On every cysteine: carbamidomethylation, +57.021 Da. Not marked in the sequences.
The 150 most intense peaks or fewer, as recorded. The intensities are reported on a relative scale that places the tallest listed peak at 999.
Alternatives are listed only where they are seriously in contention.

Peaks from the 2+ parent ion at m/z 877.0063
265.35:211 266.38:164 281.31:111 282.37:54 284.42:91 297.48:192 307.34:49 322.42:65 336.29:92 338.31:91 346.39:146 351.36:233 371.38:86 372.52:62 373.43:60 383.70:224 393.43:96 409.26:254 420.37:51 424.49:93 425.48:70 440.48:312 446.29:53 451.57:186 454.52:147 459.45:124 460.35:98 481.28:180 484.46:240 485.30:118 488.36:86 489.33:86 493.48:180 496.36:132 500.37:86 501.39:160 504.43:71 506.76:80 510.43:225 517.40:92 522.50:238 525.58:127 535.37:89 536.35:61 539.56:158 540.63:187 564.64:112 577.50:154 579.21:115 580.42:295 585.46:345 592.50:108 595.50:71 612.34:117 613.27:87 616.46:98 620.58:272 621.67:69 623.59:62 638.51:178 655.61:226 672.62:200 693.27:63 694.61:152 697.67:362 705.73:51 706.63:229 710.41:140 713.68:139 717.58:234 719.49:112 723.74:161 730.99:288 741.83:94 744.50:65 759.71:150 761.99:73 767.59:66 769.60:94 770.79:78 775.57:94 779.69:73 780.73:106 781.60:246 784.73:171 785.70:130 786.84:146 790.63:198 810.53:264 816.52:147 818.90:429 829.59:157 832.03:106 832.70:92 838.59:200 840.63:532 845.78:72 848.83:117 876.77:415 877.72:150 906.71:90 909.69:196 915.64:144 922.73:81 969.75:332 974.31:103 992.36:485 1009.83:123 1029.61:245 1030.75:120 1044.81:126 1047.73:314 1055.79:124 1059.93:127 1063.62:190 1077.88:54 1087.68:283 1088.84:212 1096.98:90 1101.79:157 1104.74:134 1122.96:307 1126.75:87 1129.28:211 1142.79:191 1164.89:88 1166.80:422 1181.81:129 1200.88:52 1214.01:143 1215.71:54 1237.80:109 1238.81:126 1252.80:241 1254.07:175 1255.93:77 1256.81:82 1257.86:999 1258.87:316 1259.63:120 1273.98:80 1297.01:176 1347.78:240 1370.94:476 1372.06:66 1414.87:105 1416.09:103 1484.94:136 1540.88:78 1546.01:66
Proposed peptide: VIGIIGLGDMGLLYANK[+6.0201], almost certain
Modified residues: a heavy SILAC label on K17
Theoretical neutral mass: 1751.9951 Da
Matched intensity: 18%
Source protein: Prephenate dehydrogenase [NADP(+)] (TYR1, P20049)
Protein positions: 15-31
Organism: Saccharomyces cerevisiae
Order taken from the database: V1-I2, G3-I4, G8-D9, G11-L13, A15-K17
Peak assignments:
y3 338.31
y4-NH3 484.46
y4 501.39
a6 525.58
b8-H2O 705.73
y7-NH3 767.59
y7 784.73
b9 838.59
y8 915.64
b10 969.75
y10 1087.68
y10 iso1 1088.84
y11 1200.88
b13 1252.80
y12 1257.86
y12 iso1 1258.87
y13 1370.94
y13 iso1 1372.06
y15 1540.88

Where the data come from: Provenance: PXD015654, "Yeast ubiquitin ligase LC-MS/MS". Derived from Saccharomyces cerevisiae. Experimental condition: material: cells; medium: synthetic complete medium (SILAC light/heavy); time: early logarithmic phase. Cleavage enzyme: trypsin. Recorded with CID fragmentation (instrument: LTQ Orbitrap Velos). Fragments were measured at unit resolution, so match them within 0.5 m/z.